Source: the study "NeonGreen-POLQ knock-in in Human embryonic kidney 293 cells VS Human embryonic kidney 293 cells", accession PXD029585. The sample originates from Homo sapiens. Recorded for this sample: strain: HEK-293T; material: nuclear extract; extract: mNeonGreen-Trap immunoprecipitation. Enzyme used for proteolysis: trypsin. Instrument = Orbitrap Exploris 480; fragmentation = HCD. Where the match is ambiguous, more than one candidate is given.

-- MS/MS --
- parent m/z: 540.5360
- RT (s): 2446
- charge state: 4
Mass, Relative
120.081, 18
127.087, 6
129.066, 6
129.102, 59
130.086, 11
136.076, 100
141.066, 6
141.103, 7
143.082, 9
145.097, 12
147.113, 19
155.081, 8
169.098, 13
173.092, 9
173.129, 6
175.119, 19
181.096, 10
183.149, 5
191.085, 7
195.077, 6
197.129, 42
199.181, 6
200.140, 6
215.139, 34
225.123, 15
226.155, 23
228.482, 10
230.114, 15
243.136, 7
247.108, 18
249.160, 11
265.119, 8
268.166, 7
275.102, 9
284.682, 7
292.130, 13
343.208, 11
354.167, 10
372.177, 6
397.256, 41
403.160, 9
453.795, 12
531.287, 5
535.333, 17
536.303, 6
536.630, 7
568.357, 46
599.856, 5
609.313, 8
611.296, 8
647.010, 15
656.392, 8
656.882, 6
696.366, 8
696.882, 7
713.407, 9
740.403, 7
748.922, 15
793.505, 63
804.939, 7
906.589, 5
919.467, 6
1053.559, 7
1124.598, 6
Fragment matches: 175.119 [y1 +R] | 343.208 [y3 +PA] | 568.357 [y5 +PK] | 284.682 [y5^2+] | 793.505 [y7 +PK] | 397.256 [y7^2+] | 906.589 [y8 +I] | 453.795 [y8^2+] | 535.333 [y9^2+ +Y] | 713.407 [y12^2+ +NNQ] | 748.922 [y13^2+ +A] | 243.136 [b2 +EL] | 372.177 [b3 +E] | 740.403 [y13-NH3^2+] | 225.123 [b2-H2O] | 354.167 [b3-H2O] | 215.139 [a2] | 141.103 [int. PA-CO] | 169.098 [int. PA] | 226.155 [int. PK] | 292.130 [int. YQ] | 136.076 [immonium Y]
Hits:
* ELEYQANNQYIPKPKPAR [very high]
PTMs: none | Chemical formula: C97H151N27O29 | Monoisotopic mass: 2158.1171 Da | Precursor mass error: -1.0 ppm | Matched intensity: 52% | Cleavages seen: 10 of 17 | Precursor neutral mass: 2158.115 Da